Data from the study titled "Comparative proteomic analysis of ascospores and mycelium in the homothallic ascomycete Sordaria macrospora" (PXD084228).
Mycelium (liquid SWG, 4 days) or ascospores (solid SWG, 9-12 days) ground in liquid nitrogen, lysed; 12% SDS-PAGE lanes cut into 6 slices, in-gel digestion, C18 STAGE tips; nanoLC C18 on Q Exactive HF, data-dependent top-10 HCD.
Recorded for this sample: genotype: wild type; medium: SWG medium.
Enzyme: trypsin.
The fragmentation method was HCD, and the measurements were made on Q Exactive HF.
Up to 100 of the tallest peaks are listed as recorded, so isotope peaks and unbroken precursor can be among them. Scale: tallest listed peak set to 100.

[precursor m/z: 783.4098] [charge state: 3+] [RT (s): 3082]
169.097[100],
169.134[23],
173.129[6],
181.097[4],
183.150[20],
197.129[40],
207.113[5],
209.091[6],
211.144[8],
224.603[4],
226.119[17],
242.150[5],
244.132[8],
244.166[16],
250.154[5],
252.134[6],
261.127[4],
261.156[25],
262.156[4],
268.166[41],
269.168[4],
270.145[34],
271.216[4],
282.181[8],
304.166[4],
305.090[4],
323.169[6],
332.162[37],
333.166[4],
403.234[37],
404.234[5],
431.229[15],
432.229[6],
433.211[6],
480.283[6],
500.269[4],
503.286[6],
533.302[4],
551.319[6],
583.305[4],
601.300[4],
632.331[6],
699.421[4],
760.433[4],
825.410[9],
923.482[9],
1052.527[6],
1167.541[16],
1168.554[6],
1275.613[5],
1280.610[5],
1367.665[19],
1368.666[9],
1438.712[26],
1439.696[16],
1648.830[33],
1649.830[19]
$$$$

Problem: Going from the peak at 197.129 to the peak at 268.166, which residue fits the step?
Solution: A gap of 71.037 fits alanine (A), residue mass 71.037.

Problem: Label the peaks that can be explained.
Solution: 261.156 [y_2 +NK]; 503.286 [y_4 +EI]; 632.331 [y_5 +E]; 760.433 [y_6 +K]; 923.482 [y_7 +Y]; 1052.527 [y_8 +E]; 1167.541 [y_9 +D]; 1367.665 [y_11 +SL]; 1438.712 [y_12 +A]; 1648.830 [y_14 +PI]; 197.129 [b_2 +VP]; 268.166 [b_3 +A]; 431.229 [b_4 +Y]; 244.132 [y_2-NH3]; 250.154 [b_3-H2O]; 169.134 [a_2]; 403.234 [a_4]; 169.097 [PA internal]; 183.150 [PI-CO internal]; 211.144 [PI internal]; 252.134 [PAT-H2O internal]; 270.145 [PAT internal]; 282.181 [PIA internal]; 332.162 [PAY internal]; 433.211 [YPAT internal]; 480.283 [PATPI internal]; 500.269 [KEEI internal]; 551.319 [PATPIA internal]; 601.300 [PAYPAT internal]; 269.168 [b_3 13C]; 333.166 [PAY internal 13C]; 404.234 [a_4 13C]; 432.229 [b_4 13C]; 1168.554 [y_9 13C]; 1368.666 [y_11 13C]; 1649.830 [y_14 13C]

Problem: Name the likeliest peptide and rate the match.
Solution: VPAYPATPIASLDEYKEEINK (0.99)